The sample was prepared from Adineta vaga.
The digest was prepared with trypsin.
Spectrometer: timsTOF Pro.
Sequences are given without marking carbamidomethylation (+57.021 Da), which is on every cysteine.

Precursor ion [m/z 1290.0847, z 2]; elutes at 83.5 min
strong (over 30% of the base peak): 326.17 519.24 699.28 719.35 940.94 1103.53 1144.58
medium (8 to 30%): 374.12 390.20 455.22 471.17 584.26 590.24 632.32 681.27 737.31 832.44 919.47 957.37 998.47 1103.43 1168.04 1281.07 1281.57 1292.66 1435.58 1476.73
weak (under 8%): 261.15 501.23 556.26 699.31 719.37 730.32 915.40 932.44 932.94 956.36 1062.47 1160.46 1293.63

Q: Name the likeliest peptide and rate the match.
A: DEEPLDPCFGQFPQSISLEEGGK (prob. 99%)

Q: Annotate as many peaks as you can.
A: 261.15 = y3 | 326.17 = internal-PLD | 374.12 = b3 | 390.20 = y4 | 455.22 = internal-EPLD | 471.17 = b4 | 501.23 = y5-H2O | 519.24 = y5 | 556.26 = a5 | 584.26 = b5 | 590.24 = internal-PCFGQ | 632.32 = y6 | 681.27 = b6-H2O | 699.28 = b6 | 719.35 = y7 | 730.32 = internal-PLDPCF | 737.31 = internal-PCFGQF | 832.44 = y8 | 919.47 = y9 | 932.44 = y17-NH3 2+ | 932.94 = y17-NH3 2+ iso1 | 940.94 = y17 2+ | 956.36 = b8 | 998.47 = y18 2+ | 1103.43 = b9 | 1103.53 = y20 2+ | 1144.58 = y11 | 1160.46 = b10 | 1168.04 = y21 2+ | 1281.07 = precursor-H2O 2+ | 1281.57 = precursor-NH3 2+ | 1435.58 = b12 | 1476.73 = y14

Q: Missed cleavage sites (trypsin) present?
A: No site was missed.

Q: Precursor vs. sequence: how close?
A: The deviation from the calculated m/z of 1290.0840 is +0.6 ppm.

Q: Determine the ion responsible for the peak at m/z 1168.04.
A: Assignment for m/z 1168.04: y21 2+, i.e. the last 21 residues (EPLDPCFGQFPQSISLEEGGK), charge 2+.